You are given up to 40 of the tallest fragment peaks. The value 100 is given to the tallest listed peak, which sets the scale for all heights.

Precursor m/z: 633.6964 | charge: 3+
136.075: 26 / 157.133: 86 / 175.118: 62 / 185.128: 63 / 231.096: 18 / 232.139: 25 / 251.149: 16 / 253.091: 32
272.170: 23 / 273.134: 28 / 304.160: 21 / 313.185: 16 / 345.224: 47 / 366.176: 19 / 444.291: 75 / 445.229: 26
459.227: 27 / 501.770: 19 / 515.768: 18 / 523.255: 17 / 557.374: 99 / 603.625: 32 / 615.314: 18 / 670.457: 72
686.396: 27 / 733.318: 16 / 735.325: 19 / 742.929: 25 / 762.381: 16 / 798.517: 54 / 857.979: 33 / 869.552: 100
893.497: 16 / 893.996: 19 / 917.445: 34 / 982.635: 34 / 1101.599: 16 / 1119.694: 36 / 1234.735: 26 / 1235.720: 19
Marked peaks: 175.12 -> y1, 232.14 -> y2, 345.22 -> y3, 444.29 -> y4, 557.37 -> y5, 670.46 -> y6, 798.52 -> y7, 869.55 -> y8, 982.64 -> y9, 1119.69 -> y10, 686.40 -> y12++, 742.93 -> y13++, 857.98 -> y15++, 893.50 -> y16++, 185.13 -> b2, 917.45 -> b8, 459.23 -> b8++, 515.77 -> b9++, 615.31 -> b11++, 762.38 -> b7-H2O, 157.13 -> a2, 231.10 -> int. TE, 251.15 -> int. LH, 253.09 -> int. HD, 313.19 -> int. LAQ, 366.18 -> int. LHD, 894.00 -> y16++ isotope
Peptide matches:
- LATELHDHLAQLLVLGR 99%
Monoisotopic mass: 1898.0738 Da; Precursor error: -3.4 ppm; Intensity explained: 79%; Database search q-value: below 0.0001; Source protein: Putative Histidine kinase family (NITMOv2_2701, A0A0K2GER9); Species: Nitrospira moscoviensis; Stretches of unproven order: T3-E4, H6-D7

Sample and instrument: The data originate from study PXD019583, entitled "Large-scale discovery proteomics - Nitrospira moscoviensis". Sample source (organism): Nitrospira moscoviensis. Recorded for this sample: run type: fraction series; strain: M-1; genome: NZ_CP011801.1; material: cells; medium: NOB mineral salts medium with nitrite; setting: membrane bioreactor, steady state; extract: soluble protein fraction, high pH reversed-phase fractionated; fraction: high pH fraction 8. Cleavage enzyme: trypsin. MS instrument: Q Exactive.